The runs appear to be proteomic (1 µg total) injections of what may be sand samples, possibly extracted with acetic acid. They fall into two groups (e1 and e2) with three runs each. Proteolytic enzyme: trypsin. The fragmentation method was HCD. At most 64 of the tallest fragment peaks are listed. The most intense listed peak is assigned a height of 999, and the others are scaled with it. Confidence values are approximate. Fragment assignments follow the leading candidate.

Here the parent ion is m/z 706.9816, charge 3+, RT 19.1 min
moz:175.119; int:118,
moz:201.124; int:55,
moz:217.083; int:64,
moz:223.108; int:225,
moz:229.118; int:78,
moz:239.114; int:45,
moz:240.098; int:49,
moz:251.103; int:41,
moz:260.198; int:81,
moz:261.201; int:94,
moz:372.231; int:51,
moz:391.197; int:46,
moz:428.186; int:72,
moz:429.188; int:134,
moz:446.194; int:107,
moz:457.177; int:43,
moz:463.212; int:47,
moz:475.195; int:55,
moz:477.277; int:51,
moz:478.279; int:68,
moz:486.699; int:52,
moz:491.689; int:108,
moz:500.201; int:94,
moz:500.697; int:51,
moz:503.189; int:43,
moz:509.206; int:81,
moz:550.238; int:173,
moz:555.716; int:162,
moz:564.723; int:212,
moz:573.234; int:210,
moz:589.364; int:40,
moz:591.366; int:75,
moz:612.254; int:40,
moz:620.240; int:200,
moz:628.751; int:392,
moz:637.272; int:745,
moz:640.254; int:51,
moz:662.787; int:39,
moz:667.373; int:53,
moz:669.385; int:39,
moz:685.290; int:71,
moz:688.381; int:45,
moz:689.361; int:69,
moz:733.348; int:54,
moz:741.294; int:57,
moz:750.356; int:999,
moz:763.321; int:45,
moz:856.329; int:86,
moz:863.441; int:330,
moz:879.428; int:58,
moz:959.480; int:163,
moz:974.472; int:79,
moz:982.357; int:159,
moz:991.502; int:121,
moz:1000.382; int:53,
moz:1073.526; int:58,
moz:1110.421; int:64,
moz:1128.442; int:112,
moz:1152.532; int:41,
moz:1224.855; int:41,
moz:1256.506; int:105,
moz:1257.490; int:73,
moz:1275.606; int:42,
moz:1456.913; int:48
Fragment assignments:
750.356	y6
637.272	y5
628.751	b11++
863.441	y7
223.108	a2
564.723	b10++
620.240	y5-NH3
550.238	y4
555.716	b10-H2O++
982.357	b9-H2O
991.502	y8
175.119	y1
1128.442	b10
491.689	b9-H2O++
1256.506	b11
856.329	b7
974.472	y8-NH3
685.290	b12++
217.083	int(TD)
1110.421	b10-H2O
741.294	b6
201.124	int(LS)
475.195	a4
1000.382	b9
640.254	b5
500.697	b9++
463.212	y3
239.114	int(HT)
503.189	b4
457.177	b8++
251.103	b2
612.254	a5
First choice: SYDHHTDGSQQILSSC[+57.0215]QR
Estimated probability: 0.99
Mods: carbamidomethylation on C16; Molecular formula: C85H131N29O33S; Error: +2.1 ppm; Intensity explained: 69%; Bond coverage: 14 of 17; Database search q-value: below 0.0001; Measured neutral mass: 2117.923 Da; Residues the ladder does not order: S1-Y2, D3-H4, C16-Q17